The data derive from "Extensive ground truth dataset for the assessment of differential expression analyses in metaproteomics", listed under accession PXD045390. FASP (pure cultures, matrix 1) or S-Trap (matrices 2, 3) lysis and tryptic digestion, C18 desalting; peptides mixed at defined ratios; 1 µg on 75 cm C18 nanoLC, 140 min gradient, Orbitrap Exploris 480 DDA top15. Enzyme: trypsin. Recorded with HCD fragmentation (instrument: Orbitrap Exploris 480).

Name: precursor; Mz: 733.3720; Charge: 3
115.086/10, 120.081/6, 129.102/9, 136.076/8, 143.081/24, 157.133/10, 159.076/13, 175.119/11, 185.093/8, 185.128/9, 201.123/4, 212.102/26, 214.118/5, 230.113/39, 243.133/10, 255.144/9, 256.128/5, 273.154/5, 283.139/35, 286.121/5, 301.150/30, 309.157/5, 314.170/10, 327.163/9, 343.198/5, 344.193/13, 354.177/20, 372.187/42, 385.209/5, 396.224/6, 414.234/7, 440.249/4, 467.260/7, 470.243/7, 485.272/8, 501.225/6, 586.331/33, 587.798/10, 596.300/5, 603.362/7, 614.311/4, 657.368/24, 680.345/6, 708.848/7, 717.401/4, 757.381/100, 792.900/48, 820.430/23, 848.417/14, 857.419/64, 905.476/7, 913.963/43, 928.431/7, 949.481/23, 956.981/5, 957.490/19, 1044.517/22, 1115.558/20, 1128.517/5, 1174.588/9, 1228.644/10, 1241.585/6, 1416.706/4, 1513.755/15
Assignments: 175.12 [y_1 +R] | 586.33 [y_6] | 657.37 [y_7 +A] | 820.43 [y_8 +Y] | 957.49 [y_9 +H] | 1044.52 [y_10 +S] | 1115.56 [y_11 +A] | 1228.64 [y_12 +L] | 680.35 [y_13++ +M] | 1416.71 [y_14 +G] | 708.85 [y_14++] | 1513.76 [y_15 +P] | 757.38 [y_15++] | 792.90 [y_16++ +A] | 857.42 [y_17++ +E] | 913.96 [y_18++ +I] | 949.48 [y_19++ +A] | 143.08 [b_2 +AA] | 230.11 [b_3 +S] | 301.15 [b_4 +A] | 372.19 [b_5 +A] | 485.27 [b_6 +I] | 614.31 [b_7 +E] | 344.19 [y_3-NH3] | 470.24 [y_9-H2O++] | 848.42 [y_17-H2O++] | 212.10 [b_3-H2O] | 283.14 [b_4-H2O] | 354.18 [b_5-H2O] | 467.26 [b_6-H2O] | 596.30 [b_7-H2O] | 115.09 [a_2] | 273.15 [a_4] | 157.13 [AI-CO internal] | 159.08 [AS internal] | 185.13 [AI internal] | 243.13 [IE internal] | 286.12 [PGM internal] | 314.17 [AIE internal] | 343.20 [SAAI internal] | 385.21 [AAIE internal] | 136.08 [imm(Y)]
Peptide matches:
1. AASAAIEAPGMLASHYAPGASVR, very high, 99%
Mods: none; Formula: C95H152N28O30S; Theoretical neutral mass: 2197.0950 Da; Mass error: -0.4 ppm; Explained intensity: 85%; Observed mass: 2197.094 Da; Order taken from the database: P18-V22